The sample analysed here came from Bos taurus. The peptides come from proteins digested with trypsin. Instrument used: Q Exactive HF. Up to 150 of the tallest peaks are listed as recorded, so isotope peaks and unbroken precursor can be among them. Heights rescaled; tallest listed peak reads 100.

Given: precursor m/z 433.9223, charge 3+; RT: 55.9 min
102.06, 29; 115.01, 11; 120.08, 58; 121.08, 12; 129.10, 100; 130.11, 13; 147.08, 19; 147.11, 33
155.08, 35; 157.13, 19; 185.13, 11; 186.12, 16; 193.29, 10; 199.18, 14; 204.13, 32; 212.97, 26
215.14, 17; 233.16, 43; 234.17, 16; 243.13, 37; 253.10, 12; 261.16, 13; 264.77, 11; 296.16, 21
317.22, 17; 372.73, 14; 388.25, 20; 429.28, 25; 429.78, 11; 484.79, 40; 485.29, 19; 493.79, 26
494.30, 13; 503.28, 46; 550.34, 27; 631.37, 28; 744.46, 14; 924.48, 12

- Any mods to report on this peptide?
  Yes, it is modified: deamidation on N8.

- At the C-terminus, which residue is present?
  Lysine, symbol K.

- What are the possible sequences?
  EALELLKN(+0.98)AIGK (0.99)

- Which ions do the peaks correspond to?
  102.06,a1
129.10,y1-H2O
130.11,y1-H2O iso1
147.11,y1
157.13,internal AL-CO
185.13,internal AL
186.12,y2-H2O
204.13,y2
215.14,internal LE-CO
243.13,internal LE
296.16,b3-H2O
317.22,y3
372.73,y7^2
388.25,y4
429.28,y8^2
429.78,y8^2 iso1
484.79,y9-H2O^2
485.29,y9-H2O^2 iso1
493.79,y9^2
503.28,y5
550.34,y10^2
631.37,y6
744.46,y7

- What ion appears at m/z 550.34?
  m/z 550.34, ion y10^2, the last 10 residues (LELLKNAIGK), charge 2+.

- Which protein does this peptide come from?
  Alpha-enolase (ENO1, Q9XSJ4), residues 222 to 233.